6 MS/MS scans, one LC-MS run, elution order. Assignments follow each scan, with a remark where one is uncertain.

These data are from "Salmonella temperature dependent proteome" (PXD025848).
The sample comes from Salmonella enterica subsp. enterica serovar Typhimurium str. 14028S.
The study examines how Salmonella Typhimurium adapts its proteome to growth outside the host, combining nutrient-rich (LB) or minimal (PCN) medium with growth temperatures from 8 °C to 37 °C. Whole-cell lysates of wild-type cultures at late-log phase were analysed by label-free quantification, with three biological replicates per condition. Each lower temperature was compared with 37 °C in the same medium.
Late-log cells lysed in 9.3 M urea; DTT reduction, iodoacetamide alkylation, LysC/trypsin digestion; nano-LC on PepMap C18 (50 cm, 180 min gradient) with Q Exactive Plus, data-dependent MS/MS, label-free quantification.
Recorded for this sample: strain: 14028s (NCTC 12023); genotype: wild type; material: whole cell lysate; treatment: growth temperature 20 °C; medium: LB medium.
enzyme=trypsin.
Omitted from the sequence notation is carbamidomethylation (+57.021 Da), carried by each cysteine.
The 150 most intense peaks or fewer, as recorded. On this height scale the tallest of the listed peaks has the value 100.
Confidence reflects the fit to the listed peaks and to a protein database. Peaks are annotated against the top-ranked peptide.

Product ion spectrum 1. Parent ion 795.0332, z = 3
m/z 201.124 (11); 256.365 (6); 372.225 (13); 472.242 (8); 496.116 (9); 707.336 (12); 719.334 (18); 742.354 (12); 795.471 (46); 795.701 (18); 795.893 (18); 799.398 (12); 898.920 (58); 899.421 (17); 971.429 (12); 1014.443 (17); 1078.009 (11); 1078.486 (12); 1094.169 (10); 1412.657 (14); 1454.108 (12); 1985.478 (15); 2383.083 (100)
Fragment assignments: {"201.124": "a2", "372.225": "y3", "472.242": "b4", "742.354": "y14++", "799.398": "y7", "898.920": "y17++", "899.421": "y17++ isotope", "971.429": "b9", "1078.009": "y20++", "1412.657": "y13", "2383.083": "parent"}
ID: VEKDDPSEAPESGDKPDSQPQK
ID confidence: very likely, 90%
Lower-ranked matches: nothing close
Molecular formula: C98H155N27O42
Observed mass: 2382.078 Da
Termini: one end was not made by the enzyme

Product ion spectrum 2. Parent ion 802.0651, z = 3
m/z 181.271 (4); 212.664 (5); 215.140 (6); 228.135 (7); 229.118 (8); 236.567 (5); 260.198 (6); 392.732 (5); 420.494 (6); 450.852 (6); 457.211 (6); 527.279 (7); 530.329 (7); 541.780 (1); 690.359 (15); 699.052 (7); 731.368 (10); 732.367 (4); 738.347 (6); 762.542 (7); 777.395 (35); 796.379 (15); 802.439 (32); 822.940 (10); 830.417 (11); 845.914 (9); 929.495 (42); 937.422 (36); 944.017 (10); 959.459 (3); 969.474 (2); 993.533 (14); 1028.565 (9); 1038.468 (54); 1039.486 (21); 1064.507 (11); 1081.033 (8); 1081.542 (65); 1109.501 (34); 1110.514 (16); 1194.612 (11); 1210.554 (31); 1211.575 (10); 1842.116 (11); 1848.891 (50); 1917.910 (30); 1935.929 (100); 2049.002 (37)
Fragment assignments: {"215.140": "int IT", "229.118": "int VE", "260.198": "y2", "530.329": "y5", "690.359": "b6", "777.395": "y7", "796.379": "parent-NH3+++", "937.422": "y8", "1038.468": "y9", "1064.507": "b9-NH3", "1081.542": "b9", "1109.501": "y10", "1110.514": "y10 isotope", "1194.612": "b10", "1210.554": "y11"}
ID: [+43.0058]-KGIHPNYVEITATCSCGNVIK
ID confidence: long shot, 30%
Lower-ranked matches: nothing close
Observed mass: 2403.173 Da

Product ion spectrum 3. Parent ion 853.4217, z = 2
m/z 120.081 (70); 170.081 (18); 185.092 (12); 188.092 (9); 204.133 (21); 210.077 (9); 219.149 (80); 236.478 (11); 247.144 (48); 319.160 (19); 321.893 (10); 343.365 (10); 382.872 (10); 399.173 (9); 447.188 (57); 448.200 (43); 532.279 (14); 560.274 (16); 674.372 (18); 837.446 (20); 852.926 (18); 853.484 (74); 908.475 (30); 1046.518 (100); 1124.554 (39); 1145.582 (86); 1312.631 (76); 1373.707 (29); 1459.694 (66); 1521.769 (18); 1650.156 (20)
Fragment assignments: {"120.081": "F immonium", "204.133": "y2", "219.149": "a2", "247.144": "b2", "319.160": "y3", "448.200": "y4", "674.372": "y6", "837.446": "y7", "908.475": "y8", "1124.554": "y10", "1312.631": "y12", "1459.694": "y13"}
ID: FVFSTSEAYLIEN[+0.9840]GK
ID confidence: near certain, 99%
Lower-ranked matches: nothing close
Molecular formula: C79H116N16O26
Observed mass: 1704.829 Da

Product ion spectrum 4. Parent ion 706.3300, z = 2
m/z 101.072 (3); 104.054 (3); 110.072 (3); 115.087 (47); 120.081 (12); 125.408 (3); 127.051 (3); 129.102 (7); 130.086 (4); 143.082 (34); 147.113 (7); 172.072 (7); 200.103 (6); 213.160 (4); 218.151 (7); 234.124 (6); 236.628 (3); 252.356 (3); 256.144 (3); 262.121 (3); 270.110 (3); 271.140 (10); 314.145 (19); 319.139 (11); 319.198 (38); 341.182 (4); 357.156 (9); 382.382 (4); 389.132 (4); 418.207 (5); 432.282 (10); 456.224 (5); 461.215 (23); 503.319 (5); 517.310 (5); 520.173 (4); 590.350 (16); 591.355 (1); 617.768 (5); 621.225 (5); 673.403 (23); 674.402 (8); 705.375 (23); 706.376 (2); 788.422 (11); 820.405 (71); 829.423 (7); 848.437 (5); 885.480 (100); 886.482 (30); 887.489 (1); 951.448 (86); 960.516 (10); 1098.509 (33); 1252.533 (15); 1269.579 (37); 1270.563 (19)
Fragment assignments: {"104.054": "M immonium", "115.087": "a1", "120.081": "F immonium", "129.102": "y1-H2O", "130.086": "y1-NH3", "143.082": "b1", "147.113": "y1", "172.072": "int GN", "200.103": "b2", "218.151": "y2", "234.124": "int NF-CO", "262.121": "int NF", "314.145": "b3", "319.139": "int GNF", "319.198": "y3", "389.132": "int DDSA", "432.282": "y4", "461.215": "b4", "503.319": "y5", "590.350": "y6", "591.355": "y6 isotope", "820.405": "y8", "951.448": "y9", "1098.509": "y10", "1269.579": "y12"}
ID: [+43.0058]-VGNFMDDSAITAK
ID confidence: very likely, 85%
Lower-ranked matches: nothing close
Molecular formula: C59H94N16O22S
Observed mass: 1410.645 Da

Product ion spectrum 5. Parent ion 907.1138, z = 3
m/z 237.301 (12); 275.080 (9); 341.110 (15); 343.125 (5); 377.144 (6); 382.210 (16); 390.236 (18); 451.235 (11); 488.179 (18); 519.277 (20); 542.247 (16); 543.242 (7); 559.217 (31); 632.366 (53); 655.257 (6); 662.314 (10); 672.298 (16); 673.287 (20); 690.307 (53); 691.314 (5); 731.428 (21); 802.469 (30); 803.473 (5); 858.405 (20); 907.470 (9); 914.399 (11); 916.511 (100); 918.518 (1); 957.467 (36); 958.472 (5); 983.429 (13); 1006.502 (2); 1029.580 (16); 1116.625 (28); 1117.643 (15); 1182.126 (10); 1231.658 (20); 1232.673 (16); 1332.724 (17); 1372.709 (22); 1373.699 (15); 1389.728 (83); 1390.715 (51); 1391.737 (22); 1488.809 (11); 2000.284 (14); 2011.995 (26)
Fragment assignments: {"275.080": "int NC", "341.110": "b3-H2O", "377.144": "int N[+0.9840]NF", "382.210": "int PAVN", "390.236": "y4", "488.179": "b4-H2O", "519.277": "y5", "559.217": "b5-H2O", "632.366": "y6", "662.314": "a6", "672.298": "b6-H2O", "673.287": "b6-NH3", "690.307": "b6", "691.314": "b6 isotope", "731.428": "y7", "802.469": "y8", "803.473": "y8 isotope", "858.405": "b8", "916.511": "y9", "957.467": "b9", "958.472": "b9 isotope", "1006.502": "y20-H2O++", "1029.580": "y10", "1116.625": "y11", "1231.658": "y12", "1332.724": "y13", "1372.709": "y14-NH3", "1389.728": "y14", "1488.809": "y15", "2011.995": "y20-H2O"}
ID: EN[+0.9840]NFALPAVNCVGTDSINAVLETAAK
ID confidence: toss-up, 50%
Lower-ranked matches: ENN[+0.9840]FALPAVNCVGTDSINAVLETAAK (toss-up, 45%)
The fragments leave the site open.
Observed mass: 2718.320 Da

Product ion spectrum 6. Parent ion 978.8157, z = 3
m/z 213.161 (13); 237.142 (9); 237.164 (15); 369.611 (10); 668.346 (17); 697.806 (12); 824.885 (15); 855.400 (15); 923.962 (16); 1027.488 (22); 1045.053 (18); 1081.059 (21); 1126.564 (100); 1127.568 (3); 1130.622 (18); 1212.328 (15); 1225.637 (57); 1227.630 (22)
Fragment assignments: {"213.161": "b2", "668.346": "y6", "855.400": "b15++", "1027.488": "y9", "1126.564": "y10", "1127.568": "y10 isotope", "1225.637": "y11"}
ID: VILCDRGAN[+0.9840]FGYDNLVVDMLGFSVMK
ID confidence: toss-up, 40%
Lower-ranked matches: VILCDRGANFGYDN[+0.9840]LVVDMLGFSVMK (long shot, 10%); VILCDRGANFGYDNLVVDMLGFSVMK at M+1 (long shot, 10%)
The 1 Da shift has two readings: isotope or deamidation.
Observed mass: 2933.425 Da